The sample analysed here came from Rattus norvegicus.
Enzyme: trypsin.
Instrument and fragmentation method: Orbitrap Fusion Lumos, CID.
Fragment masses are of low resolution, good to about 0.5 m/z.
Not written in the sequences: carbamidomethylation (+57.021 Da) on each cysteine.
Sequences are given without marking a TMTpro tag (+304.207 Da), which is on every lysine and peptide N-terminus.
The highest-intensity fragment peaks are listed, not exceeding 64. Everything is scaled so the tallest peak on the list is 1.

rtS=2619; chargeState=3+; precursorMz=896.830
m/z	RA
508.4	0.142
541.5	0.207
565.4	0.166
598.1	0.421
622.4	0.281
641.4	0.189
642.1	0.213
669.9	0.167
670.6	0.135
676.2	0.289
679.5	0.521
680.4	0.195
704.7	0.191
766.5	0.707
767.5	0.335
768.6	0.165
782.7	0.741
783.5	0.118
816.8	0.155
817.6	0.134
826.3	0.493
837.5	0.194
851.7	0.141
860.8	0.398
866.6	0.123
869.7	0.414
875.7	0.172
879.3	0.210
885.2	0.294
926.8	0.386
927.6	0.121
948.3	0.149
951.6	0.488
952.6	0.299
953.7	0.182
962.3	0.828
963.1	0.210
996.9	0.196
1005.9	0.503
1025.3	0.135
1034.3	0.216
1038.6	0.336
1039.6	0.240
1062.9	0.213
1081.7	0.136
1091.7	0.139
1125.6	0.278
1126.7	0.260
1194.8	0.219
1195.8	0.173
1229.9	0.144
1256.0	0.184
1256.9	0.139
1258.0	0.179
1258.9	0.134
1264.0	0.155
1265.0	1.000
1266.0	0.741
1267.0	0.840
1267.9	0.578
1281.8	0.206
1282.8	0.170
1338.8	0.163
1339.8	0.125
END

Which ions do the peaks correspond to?
508.4 -> y2; 541.5 -> b4 2+; 565.4 -> y3; 598.1 -> b5 2+; 622.4 -> y4; 641.4 -> b6 2+; 676.2 -> y13 2+; 679.5 -> y5; 680.4 -> y5 M+1; 704.7 -> y14 2+; 766.5 -> y6; 767.5 -> y6 M+1; 782.7 -> b9 2+; 826.3 -> b10 2+; 837.5 -> y7; 860.8 -> b11-H2O 2+; 866.6 -> b2; 869.7 -> b11 2+; 926.8 -> b13 2+; 951.6 -> y9; 952.6 -> y9 M+1; 962.3 -> b14 2+; 1005.9 -> b15 2+; 1034.3 -> b16 2+; 1038.6 -> y10; 1039.6 -> y10 M+1; 1062.9 -> b17 2+; 1081.7 -> b4; 1125.6 -> y11; 1194.8 -> b5; 1195.8 -> b5 M+1; 1281.8 -> b6; 1282.8 -> b6 M+1; 1338.8 -> b7; 1339.8 -> b7 M+1

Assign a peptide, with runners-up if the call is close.
KESQLSGPQSSGGASGGGGK - 99%

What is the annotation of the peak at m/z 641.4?
For m/z 641.4, the assignment is b6 2+: the first 6 residues (KESQLS), charge 2+.

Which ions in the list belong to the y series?
y2, y3, y4, y5, y6, y7, y9, y10, y11, y13 and y14.